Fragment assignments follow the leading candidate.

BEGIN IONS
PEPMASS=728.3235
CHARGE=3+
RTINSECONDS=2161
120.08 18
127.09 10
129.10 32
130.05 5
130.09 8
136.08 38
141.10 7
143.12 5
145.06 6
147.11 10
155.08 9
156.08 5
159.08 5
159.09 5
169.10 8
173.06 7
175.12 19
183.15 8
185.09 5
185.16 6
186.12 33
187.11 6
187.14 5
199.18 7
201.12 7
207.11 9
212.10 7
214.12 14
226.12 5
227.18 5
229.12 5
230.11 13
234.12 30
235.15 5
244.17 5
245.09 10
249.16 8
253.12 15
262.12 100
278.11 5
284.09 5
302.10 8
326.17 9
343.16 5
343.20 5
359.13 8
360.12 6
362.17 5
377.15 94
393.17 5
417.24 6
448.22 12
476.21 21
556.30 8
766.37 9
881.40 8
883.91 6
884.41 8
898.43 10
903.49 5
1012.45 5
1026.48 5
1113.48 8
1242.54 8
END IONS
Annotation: F immonium 120.08 | a(2) 145.06 | b(2) 173.06 | y(1) 175.12 | b(3)-H2O 284.09 | b(3) 302.10 | y(4) 556.30 | y(9)-NH3 881.40 | y(17)++ 883.91 | y(17)++ isotope 884.41 | y(9) 898.43 | y(10) 1026.48
Possible peptides:
1) DGEDPLDAESQQGGGGNPFHR (85%)
Mods: none
Molecular formula: C89H131N29O36
Calculated mass: 2181.9312 Da
Protein match: DnaJ homolog subfamily C member 3 (Dnajc3, Q91YW3)
Position in protein: 460-480
Neutral mass: 2181.949 Da
Specificity: one end was not made by the enzyme

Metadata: Sample source (organism): Mus musculus. The sample: material: kidney mitochondrial membranes; genotype: wild type; health: healthy; time: age 4-5 weeks. Protein cleavage by trypsin. Fragmentation: HCD; instrument: Q Exactive HF.